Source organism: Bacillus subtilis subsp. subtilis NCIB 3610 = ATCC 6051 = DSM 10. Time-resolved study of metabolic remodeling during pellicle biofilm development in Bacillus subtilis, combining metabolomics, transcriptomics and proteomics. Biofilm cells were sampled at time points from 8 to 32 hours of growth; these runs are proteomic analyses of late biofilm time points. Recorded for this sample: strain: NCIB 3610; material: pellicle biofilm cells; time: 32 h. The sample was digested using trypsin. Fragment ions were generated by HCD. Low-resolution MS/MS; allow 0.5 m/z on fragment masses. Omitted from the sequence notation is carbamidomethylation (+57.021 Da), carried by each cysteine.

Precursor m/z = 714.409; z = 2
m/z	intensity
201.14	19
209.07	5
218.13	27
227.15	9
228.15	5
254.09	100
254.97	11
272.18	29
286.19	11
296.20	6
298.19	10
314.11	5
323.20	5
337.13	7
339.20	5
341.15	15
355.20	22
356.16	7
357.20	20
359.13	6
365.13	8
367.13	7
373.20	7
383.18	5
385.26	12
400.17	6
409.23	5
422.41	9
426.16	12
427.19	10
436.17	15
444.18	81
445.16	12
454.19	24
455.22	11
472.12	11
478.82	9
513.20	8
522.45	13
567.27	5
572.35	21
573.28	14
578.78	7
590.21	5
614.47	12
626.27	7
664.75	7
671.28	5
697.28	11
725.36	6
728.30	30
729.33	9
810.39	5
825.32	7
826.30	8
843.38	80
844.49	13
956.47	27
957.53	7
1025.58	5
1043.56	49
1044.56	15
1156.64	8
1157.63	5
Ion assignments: b3-18 254.09; y4 444.18; y8 843.38; y10 1043.56; y7 728.30; b3 272.18; y2 218.13; y9 956.47; b5-18 454.19; y5 572.35; a4 357.20; b2 201.14; y10 13C 1044.56; y8 13C 844.49; y10^2 522.45; y4-18 426.16; y4 13C 445.16; b4 385.26; y12^2 614.47; b5 472.12; y8^2 422.41; y9^2 478.82; y7 13C 729.33; y11 1156.64; y9 13C 957.53; y11^2 578.78; b4-18 367.13; y11 13C 1157.63; y10-18 1025.58; y6 671.28; b6-18 567.27
Potential peptides:
1. VTALSIDGVKPEAK - 99%
PTMs: none
Molecular formula: C63H110N16O21
Monoisotopic mass: 1426.8031 Da
Share of listed intensity explained: 71%
Organism: Bacillus subtilis